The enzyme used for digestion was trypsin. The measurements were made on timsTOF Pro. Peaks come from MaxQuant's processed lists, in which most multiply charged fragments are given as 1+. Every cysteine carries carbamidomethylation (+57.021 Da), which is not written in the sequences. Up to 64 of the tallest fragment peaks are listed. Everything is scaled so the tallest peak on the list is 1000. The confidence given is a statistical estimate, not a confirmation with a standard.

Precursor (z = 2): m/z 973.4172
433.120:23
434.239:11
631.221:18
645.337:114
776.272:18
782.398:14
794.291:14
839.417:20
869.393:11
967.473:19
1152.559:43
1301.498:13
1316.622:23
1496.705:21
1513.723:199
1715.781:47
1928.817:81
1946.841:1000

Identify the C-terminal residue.
Lysine, i.e. K.

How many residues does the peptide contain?
Number of residues: 17.

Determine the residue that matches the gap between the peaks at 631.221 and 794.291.
Spacing 163.070 -> tyrosine (Y), residue mass 163.063.

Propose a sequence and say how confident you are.
N[Deamidated]DSDPTYGQQGHPNTWK
Estimated probability: 95%

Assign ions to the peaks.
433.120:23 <b4+>
434.239:11 <y3+>
631.221:18 <b6+>
645.337:114 <y5+>
776.272:18 <b7-H2O+>
782.398:14 <y6+>
794.291:14 <b7+>
839.417:20 <y7+>
869.393:11 <unassigned>
967.473:19 <y8+>
1152.559:43 <y10+>
1301.498:13 <b12+>
1316.622:23 <unassigned>
1496.705:21 <y13-NH3+>
1513.723:199 <y13+>
1715.781:47 <y15+>
1928.817:81 <unassigned>
1946.841:1000 <unassigned>

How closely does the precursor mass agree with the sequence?
Calculated m/z: 973.4192; error: -2.0 ppm.

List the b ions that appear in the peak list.
b4, b6, b7 and b12.

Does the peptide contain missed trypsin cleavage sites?
Zero missed sites.

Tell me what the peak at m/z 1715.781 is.
m/z 1715.781 is identified as y15+, representing the last 15 residues (SDPTYGQQGHPNTWK), charge 1+.